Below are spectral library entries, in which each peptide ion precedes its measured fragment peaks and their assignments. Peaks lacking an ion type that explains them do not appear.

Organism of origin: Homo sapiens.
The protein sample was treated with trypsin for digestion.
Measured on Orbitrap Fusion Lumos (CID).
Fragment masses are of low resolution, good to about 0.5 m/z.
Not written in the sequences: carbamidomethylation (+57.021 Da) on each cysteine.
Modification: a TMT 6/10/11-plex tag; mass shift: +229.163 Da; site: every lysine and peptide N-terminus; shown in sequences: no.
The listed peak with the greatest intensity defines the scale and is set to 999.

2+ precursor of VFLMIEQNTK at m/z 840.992
301.27 / 140 <a1>
329.23 / 317 <b1>
376.32 / 156 <y1>
448.33 / 66 <a2>
476.35 / 414 <b2>
477.28 / 220 <y2>
561.53 / 108 <a3>
589.35 / 637 <b3>
590.34 / 58 <b3 M+1>
591.38 / 274 <y3>
702.47 / 141 <b4-H2O or y4-NH3>
719.42 / 435 <y4>
720.37 / 999 <b4>
721.36 / 135 <b4 M+1>
805.52 / 100 <a5>
830.41 / 88 <y5-H2O>
832.33 / 447 <prec-H2O 2+>
833.58 / 120 <b5>
848.45 / 274 <y5>
961.58 / 527 <y6>
962.72 / 578 <b6>
1090.60 / 186 <b7>
1092.75 / 751 <y7>
1204.69 / 103 <b8>
1205.88 / 460 <y8>
1305.72 / 86 <b9>
1352.74 / 606 <y9>
1353.79 / 211 <y9 M+1>
How sure: 99%

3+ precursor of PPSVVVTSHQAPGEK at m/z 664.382
376.23 / 139 <y1>
498.34 / 57 <y7 2+>
505.23 / 37 <y2>
558.47 / 144 <b9-H2O 2+>
562.34 / 40 <y3>
567.54 / 123 <b9 2+>
610.50 / 57 <b4>
631.64 / 999 <b10 2+>
641.39 / 59 <y4-H2O>
659.42 / 289 <y4>
709.38 / 56 <b5>
730.45 / 323 <y5>
731.57 / 67 <y5 M+1>
808.53 / 122 <b6>
858.42 / 62 <y6>
909.53 / 81 <b7>
996.58 / 102 <b8>
997.64 / 44 <b8 M+1>
How sure: 99%

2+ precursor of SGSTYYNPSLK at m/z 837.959
376.19 / 328 <y1>
489.26 / 161 <y2>
534.32 / 125 <a4>
562.37 / 202 <b4>
576.44 / 116 <y3>
673.44 / 999 <y4>
725.35 / 319 <b5>
787.54 / 468 <y5>
788.61 / 101 <y5 M+1>
829.10 / 625 <prec-H2O 2+>
860.40 / 109 <a6>
888.39 / 298 <b6>
950.49 / 331 <y6>
1002.41 / 738 <b7>
1003.58 / 183 <b7 M+1>
1113.60 / 152 <y7>
1186.46 / 167 <b9>
1214.70 / 112 <y8>
1299.70 / 160 <b10>
1358.74 / 118 <y10>
How sure: 99%

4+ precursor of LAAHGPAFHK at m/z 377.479
110.07 / 112 <imm H>
257.18 / 244 <y2 2+>
311.71 / 364 <b4 2+>
330.89 / 138 <y3 2+>
340.25 / 195 <b5 2+>
341.64 / 573 <y7 3+>
414.72 / 440 <y5 2+>
424.26 / 322 <b7 2+>
443.24 / 999 <y6 2+>
485.30 / 620 <b3>
486.32 / 88 <b3 M+1>
497.77 / 397 <b8 2+>
511.65 / 82 <y7 2+>
513.26 / 127 <y2>
How sure: 99%

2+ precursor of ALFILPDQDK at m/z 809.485
301.26 / 219 <b1>
376.30 / 627 <y1>
377.30 / 176 <y1 M+1>
386.31 / 74 <a2>
414.31 / 369 <b2>
415.33 / 135 <b2 M+1>
533.38 / 91 <a3>
561.38 / 672 <b3>
602.38 / 104 <y3-NH3>
619.36 / 631 <y3>
620.38 / 339 <y3 M+1>
674.46 / 934 <b4>
734.44 / 86 <y4>
787.55 / 889 <b5>
831.43 / 999 <y5>
944.55 / 436 <y6>
999.55 / 206 <b7>
1057.58 / 187 <y7>
1204.67 / 101 <y8>
1242.66 / 102 <b9>
How sure: 99%

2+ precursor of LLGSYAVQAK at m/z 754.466
343.22 / 578 <b1>
376.41 / 897 <y1>
447.33 / 536 <y2>
456.35 / 491 <b2>
575.33 / 580 <y3>
674.59 / 457 <y4>
1033.58 / 999 <a8>
1052.58 / 746 <y8>
How sure: 99%